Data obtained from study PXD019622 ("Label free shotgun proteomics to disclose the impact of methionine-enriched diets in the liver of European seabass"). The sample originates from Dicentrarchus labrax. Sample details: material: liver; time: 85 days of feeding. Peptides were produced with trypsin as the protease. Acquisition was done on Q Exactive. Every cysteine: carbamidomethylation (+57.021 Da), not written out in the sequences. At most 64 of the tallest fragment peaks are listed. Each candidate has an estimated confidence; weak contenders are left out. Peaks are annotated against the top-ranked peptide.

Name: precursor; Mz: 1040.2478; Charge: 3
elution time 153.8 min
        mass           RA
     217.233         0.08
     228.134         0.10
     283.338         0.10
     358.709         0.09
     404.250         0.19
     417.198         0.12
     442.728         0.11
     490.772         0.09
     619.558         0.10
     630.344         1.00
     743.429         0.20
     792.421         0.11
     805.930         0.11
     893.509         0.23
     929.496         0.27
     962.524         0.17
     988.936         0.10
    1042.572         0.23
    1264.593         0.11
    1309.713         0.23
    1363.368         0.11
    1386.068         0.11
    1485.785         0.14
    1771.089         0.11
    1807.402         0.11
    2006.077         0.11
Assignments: 228.134 = int. NL, 404.250 = y4+, 417.198 = int. SLTD, 630.344 = y6+, 743.429 = y7+, 792.421 = y15++, 893.509 = b9+, 929.496 = y9+, 962.524 = b10-H2O+, 1042.572 = y10+, 1309.713 = b13+
Best hit: LPENLGGLVSLTDLLVSQNLIDALPESIGK (90%)
Modifications: none; Mass error: +1.4 ppm; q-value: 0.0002; Observed mass: 3117.722 Da; Residues whose order the peaks leave open: L1-V9, S10-D13, V16-L20, D22-A23, P25-E26, S27-K30